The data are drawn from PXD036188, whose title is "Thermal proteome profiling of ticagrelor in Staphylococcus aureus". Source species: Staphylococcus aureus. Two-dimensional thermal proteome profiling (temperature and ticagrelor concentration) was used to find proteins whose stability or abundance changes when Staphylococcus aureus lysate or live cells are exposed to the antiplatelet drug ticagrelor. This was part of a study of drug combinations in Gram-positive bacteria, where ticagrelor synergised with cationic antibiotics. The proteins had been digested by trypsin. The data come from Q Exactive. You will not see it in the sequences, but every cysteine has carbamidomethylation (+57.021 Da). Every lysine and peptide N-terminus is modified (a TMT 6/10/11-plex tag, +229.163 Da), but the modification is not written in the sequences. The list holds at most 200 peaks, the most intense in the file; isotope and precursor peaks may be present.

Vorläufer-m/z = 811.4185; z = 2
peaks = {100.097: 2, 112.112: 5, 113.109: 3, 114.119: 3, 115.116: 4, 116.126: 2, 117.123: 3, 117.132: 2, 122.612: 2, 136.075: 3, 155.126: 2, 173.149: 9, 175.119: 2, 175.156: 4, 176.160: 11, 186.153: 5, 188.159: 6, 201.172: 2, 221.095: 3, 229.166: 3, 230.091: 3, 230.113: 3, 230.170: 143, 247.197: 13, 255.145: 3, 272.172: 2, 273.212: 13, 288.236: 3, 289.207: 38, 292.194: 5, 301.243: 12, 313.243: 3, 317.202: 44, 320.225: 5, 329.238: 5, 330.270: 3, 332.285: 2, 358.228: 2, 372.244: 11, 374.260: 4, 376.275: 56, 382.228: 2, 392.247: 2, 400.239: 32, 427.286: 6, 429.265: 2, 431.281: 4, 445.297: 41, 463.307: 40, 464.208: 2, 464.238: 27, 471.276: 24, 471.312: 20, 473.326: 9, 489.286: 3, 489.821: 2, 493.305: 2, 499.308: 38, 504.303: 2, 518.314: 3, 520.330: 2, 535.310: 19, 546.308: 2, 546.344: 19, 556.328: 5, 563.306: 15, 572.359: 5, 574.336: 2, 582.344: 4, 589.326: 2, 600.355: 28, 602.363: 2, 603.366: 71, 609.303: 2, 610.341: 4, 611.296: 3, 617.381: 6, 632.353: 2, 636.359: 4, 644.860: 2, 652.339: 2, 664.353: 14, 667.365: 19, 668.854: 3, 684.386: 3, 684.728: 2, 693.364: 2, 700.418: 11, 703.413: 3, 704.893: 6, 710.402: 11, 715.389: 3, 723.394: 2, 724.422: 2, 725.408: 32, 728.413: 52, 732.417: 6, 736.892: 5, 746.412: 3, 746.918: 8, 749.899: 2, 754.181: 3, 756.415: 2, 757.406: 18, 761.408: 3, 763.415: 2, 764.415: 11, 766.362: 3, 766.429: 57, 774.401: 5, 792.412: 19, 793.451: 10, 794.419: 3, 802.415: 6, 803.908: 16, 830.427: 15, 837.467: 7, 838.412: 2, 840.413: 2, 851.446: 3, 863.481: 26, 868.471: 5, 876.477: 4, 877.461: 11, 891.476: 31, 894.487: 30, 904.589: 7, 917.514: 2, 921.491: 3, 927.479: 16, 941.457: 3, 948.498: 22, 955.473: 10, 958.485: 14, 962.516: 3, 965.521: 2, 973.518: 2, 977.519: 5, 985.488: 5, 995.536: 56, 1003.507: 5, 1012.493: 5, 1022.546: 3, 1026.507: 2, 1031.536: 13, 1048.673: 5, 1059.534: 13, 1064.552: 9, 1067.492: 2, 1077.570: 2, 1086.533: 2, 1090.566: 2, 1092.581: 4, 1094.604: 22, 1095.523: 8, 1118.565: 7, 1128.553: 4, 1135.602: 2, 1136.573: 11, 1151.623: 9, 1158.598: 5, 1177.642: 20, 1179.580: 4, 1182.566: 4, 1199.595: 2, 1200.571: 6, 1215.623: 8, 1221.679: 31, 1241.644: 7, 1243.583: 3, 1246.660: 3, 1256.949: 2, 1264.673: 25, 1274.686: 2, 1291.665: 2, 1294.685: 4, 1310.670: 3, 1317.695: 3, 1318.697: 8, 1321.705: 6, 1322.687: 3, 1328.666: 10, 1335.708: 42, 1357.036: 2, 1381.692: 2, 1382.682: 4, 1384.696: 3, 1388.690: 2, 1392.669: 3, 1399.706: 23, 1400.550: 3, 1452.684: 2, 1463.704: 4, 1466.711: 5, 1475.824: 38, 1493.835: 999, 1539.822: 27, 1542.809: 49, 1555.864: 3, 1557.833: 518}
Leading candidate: SM(ox)VTQYGM(ox)SK
How sure: 90%
PTMs: oxidation on M2 and oxidation on M8; Explained intensity: 30%; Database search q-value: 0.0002; Observed mass: 1620.822 Da; Order not fixed by the main ion series: none
Assignments: y1 = 376.275 | y2 = 463.307 | y3 = 610.341 | y4 = 667.365 | y5 = 830.427 | y6 = 958.485 | y7 = 1059.534 | y8 = 1158.598 | b1 = 317.202 | b2 = 464.238 | b3 = 563.306 | b4 = 664.353 | b5 = 792.412 | b6 = 955.473 | b7 = 1012.493 | y2-H2O = 445.297 | y3-CH4SO = 546.344 | y4-CH4SO = 603.366 | y5-CH4SO = 766.429 | y6-CH4SO = 894.487 | y6-NH3 = 941.457 | y7-CH4SO = 995.536 | y8-CH4SO = 1094.604 | y9-CH4SO = 1241.644 | b2-CH4SO = 400.239 | b3-CH4SO = 499.308 | b4-CH4SO = 600.355 | b5-CH4SO = 728.413 | b5-H2O = 774.401 | b6-CH4SO = 891.476 | b7-CH4SO = 948.498 | b9-CH4SO = 1182.566 | a1 = 289.207 | a3 = 535.310 | a4 = 636.359 | a5 = 764.415 | a6 = 927.479 | precursor-H2O²⁺ = 802.415 | imm. Y = 136.075 | whole tag = 230.170